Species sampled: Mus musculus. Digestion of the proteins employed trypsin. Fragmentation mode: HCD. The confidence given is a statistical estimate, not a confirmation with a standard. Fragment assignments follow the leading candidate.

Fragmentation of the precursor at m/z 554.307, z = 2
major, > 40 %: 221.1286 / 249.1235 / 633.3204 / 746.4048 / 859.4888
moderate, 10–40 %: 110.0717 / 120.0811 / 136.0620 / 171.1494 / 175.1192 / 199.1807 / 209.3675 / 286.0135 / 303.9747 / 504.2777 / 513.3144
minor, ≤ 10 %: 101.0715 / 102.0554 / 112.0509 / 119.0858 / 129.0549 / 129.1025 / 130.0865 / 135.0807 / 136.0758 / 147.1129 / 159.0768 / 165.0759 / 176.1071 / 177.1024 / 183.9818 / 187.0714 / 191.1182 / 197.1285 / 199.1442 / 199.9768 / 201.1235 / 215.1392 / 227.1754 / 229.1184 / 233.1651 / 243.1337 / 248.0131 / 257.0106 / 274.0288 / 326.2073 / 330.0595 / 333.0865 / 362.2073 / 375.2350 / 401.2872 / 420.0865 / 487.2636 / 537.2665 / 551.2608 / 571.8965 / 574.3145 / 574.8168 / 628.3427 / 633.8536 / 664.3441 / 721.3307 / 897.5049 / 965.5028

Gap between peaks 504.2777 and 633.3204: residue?
They sit 129.0427 apart, and that matches glutamate (E) (residue mass 129.0426).

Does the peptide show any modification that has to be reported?
Nope.

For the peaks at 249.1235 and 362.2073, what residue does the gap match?
The spacing of 113.0838 matches leucine or isoleucine (L/I), whose residue mass is 113.0841.

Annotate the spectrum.
221.1286 → a(2)+
859.4888 → y(7)+
746.4048 → y(6)+
249.1235 → b(2)+
633.3204 → y(5)+
120.0811 → imm F
175.1192 → y(1)+
199.1807 → II-CO internal
504.2777 → y(4)+
362.2073 → b(3)+
215.1392 → IE-CO internal
375.2350 → y(3)+
201.1235 → TV internal
243.1337 → IE internal
102.0554 → imm E
227.1754 → II internal

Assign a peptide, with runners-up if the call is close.
TFIIEETVR, probability 0.99

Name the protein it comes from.
Voltage-gated potassium channel subunit beta-1 (Kcnab2, A0A571BEM7), residues 211 to 219.

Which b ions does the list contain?
b2 and b3.

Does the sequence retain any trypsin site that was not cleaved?
The peptide contains none.